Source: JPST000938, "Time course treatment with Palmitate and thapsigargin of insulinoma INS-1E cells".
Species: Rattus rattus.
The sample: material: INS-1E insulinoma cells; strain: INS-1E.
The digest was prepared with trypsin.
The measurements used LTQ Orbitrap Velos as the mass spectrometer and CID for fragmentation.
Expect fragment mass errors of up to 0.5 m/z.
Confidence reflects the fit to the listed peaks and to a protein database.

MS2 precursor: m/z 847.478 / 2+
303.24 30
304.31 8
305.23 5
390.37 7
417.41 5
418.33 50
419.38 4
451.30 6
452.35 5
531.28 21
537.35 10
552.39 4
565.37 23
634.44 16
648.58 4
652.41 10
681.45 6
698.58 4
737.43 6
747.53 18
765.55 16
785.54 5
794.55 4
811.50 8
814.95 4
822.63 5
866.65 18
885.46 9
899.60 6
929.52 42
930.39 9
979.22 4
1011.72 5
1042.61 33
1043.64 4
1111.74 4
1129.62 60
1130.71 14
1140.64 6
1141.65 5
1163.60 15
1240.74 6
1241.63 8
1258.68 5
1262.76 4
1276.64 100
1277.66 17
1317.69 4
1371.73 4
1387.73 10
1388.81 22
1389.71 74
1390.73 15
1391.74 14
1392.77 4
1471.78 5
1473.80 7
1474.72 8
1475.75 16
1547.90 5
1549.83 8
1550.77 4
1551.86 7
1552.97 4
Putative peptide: (itraq8)-LFSLTPAEVEQR - high
Theoretical neutral mass: 1692.9353 Da
Share of listed intensity explained: 63%
Protein match: Sorting nexin-17 (Snx17, Q6AYS6)
Residues: 64-75
Precursor neutral mass: 1692.941 Da
Residues whose order the peaks leave open: P6-E8, Q11-R12
Marked peaks: 303.24 -> y2 | 390.37 -> a1 | 418.33 -> b1 | 419.38 -> b1+i | 531.28 -> y4 | 537.35 -> a2 | 565.37 -> b2 | 634.44 -> b3-18 | 652.41 -> b3 | 737.43 -> a4 | 747.53 -> b4-18 | 765.55 -> b4 | 811.50 -> y7-17 | 866.65 -> b5 | 929.52 -> y8 | 930.39 -> y8+i | 1042.61 -> y9 | 1043.64 -> y9+i | 1111.74 -> y10-18 | 1129.62 -> y10 | 1130.71 -> y10+i | 1163.60 -> b8 | 1258.68 -> y11-18 | 1262.76 -> b9 | 1276.64 -> y11 | 1277.66 -> y11+i